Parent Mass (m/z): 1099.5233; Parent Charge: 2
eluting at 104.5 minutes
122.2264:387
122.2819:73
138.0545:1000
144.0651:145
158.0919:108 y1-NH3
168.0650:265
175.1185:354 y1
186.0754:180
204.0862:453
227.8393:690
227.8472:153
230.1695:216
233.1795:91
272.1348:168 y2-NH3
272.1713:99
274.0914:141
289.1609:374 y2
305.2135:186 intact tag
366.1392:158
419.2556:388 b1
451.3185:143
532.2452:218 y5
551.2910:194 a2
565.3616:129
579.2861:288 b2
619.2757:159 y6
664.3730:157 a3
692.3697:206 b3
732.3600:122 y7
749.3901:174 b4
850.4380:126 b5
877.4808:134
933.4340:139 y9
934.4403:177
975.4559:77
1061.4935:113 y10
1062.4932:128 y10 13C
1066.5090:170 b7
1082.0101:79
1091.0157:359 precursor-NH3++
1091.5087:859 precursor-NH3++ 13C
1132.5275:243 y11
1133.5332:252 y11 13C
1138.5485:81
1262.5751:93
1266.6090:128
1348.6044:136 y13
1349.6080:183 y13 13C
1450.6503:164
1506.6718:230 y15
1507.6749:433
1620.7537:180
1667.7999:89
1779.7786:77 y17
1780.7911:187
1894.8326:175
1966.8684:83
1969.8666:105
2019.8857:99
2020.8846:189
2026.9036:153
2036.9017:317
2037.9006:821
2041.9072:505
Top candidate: [+304.2071]-NC[+57.0215]LGTSEAQSNLSGGENR (prob. 99%)
Modifications: a TMTpro tag on the N-terminus and carbamidomethylation on C2
Chemical formula: C80[13C]7H145N27[15N]2O35S
Calculated monoisotopic mass: 2197.0354 Da
Intensity explained: 42%
Backbone bonds with an ion: 13 of 17
Protein match: Grainyhead-like protein 2 homolog (GRHL2, Q6ISB3)
Protein positions: 96-113
Order taken from the database: S6-E7, S10-N11, G14-E16

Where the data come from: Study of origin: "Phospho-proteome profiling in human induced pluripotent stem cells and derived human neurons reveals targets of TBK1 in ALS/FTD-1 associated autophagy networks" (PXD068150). Sample from Homo sapiens. Sample details: method: TMTpro 18-plex, Orbitrap HCD MS2. Digested with trypsin. Which fragmentation method? HCD.